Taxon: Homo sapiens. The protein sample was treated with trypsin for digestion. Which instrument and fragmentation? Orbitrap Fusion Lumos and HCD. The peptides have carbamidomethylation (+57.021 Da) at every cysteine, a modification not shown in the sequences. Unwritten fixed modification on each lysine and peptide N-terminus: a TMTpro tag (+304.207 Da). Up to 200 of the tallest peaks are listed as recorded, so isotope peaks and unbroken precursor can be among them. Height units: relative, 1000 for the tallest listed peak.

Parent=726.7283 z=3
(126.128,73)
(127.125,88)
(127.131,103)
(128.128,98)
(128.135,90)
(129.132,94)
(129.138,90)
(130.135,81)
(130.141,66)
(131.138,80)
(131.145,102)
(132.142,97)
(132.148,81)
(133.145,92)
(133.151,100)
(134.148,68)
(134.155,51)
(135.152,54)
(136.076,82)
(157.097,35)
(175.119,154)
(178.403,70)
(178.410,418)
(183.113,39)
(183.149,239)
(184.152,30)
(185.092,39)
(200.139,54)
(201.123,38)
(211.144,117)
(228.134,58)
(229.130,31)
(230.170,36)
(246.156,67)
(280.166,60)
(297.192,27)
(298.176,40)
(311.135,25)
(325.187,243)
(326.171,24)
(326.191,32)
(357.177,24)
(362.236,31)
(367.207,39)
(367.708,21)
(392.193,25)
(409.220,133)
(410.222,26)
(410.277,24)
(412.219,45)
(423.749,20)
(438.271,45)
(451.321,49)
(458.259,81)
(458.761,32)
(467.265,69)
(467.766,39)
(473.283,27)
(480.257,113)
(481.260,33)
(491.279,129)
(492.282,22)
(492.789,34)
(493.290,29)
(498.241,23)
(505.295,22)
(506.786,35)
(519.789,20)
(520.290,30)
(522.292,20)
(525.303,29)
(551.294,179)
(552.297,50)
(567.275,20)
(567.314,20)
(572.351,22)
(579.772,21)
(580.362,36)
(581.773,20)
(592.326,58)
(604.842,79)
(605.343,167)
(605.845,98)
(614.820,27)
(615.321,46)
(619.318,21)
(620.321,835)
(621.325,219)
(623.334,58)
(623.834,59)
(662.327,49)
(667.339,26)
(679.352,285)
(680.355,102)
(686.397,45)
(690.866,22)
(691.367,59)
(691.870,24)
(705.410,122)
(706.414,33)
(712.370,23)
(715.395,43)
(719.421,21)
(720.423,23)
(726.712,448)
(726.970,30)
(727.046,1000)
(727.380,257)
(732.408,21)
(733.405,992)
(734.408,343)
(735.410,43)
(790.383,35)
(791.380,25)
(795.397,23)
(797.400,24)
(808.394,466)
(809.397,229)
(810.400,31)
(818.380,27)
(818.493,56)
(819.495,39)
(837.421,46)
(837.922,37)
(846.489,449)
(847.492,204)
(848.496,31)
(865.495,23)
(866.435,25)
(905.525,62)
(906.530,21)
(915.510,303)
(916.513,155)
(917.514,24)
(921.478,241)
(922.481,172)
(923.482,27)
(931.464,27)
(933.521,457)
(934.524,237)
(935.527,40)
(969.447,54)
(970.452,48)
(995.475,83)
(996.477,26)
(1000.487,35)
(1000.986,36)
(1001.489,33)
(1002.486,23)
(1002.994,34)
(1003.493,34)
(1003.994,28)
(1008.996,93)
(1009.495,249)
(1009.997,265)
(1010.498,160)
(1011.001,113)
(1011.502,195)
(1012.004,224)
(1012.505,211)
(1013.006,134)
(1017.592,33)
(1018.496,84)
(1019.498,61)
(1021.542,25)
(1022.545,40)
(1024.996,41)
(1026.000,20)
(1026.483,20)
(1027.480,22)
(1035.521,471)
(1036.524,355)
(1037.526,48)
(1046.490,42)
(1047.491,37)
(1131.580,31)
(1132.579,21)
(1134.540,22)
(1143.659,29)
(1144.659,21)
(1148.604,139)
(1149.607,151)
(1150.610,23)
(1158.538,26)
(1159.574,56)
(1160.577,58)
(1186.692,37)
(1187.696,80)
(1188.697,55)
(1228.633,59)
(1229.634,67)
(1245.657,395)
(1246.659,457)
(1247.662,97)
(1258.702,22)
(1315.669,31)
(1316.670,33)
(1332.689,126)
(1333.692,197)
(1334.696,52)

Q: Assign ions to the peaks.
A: 126.128: reporter | 127.125: reporter | 127.131: reporter | 128.128: reporter | 128.135: reporter | 129.132: reporter | 129.138: reporter | 130.135: reporter | 130.141: reporter | 131.138: reporter | 131.145: reporter | 132.142: reporter | 132.148: reporter | 133.145: reporter | 133.151: reporter | 134.148: reporter | 134.155: reporter | 135.152: reporter | 136.076: immonium Y | 157.097: int. SP-CO | 175.119: y_1 | 183.113: int. LS-H2O | 183.149: int. PL-CO | 184.152: int. PL-CO isotope | 185.092: int. SP | 200.139: int. LN-CO | 201.123: int. LS | 211.144: int. PL | 228.134: int. LN | 229.130: y_2-NH3 | 246.156: y_2 | 280.166: int. LSP-H2O | 298.176: int. LSP | 325.187: int. PLN | 326.191: int. PLN isotope | 357.177: int. NLE | 362.236: b_1 | 392.193: y_3-NH3 | 409.220: y_3 | 410.222: y_3 isotope | 412.219: int. SPLN | 438.271: int. PLNL | 480.257: y_4 | 481.260: y_4 isotope | 491.279: b_2 | 492.282: b_2 isotope | 520.290: y_14+++ | 551.294: y_5 | 552.297: y_5 isotope | 567.314: int. PLNLE | 592.326: a_3 | 614.820: y_11-NH3++ | 620.321: b_3 | 621.325: b_3 isotope | 623.334: y_11++ | 623.834: y_11++ isotope | 662.327: y_6-NH3 | 679.352: y_6 | 680.355: y_6 isotope | 705.410: a_4 | 706.414: a_4 isotope | 715.395: b_4-H2O | 733.405: b_4 | 734.408: b_4 isotope | 735.410: b_4 2nd isotope | 790.383: y_7-H2O | 791.380: y_7-H2O isotope | 808.394: y_7 | 809.397: y_7 isotope | 810.400: y_7 2nd isotope | 818.493: a_5 | 819.495: a_5 isotope | 846.489: b_5 | 847.492: b_5 isotope | 848.496: b_5 2nd isotope | 905.525: a_6 | 906.530: a_6 isotope | 915.510: b_6-H2O | 916.513: b_6-H2O isotope | 917.514: b_6-H2O 2nd isotope | 921.478: y_8 | 922.481: y_8 isotope | 923.482: y_8 2nd isotope | 933.521: b_6 | 934.524: b_6 isotope | 935.527: b_6 2nd isotope | 1018.496: y_9-NH3 | 1019.498: y_9-NH3 isotope | 1035.521: y_9 | 1036.524: y_9 isotope | 1037.526: y_9 2nd isotope | 1131.580: y_10-NH3 | 1132.579: y_10-NH3 isotope | 1143.659: b_8 | 1144.659: b_8 isotope | 1148.604: y_10 | 1149.607: y_10 isotope | 1150.610: y_10 2nd isotope | 1228.633: y_11-NH3 | 1229.634: y_11-NH3 isotope | 1245.657: y_11 | 1246.659: y_11 isotope | 1247.662: y_11 2nd isotope | 1315.669: y_12-NH3 | 1316.670: y_12-NH3 isotope | 1332.689: y_12 | 1333.692: y_12 isotope | 1334.696: y_12 2nd isotope

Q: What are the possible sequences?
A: GEELLSPLNLEQAAYAR [secure, 99%]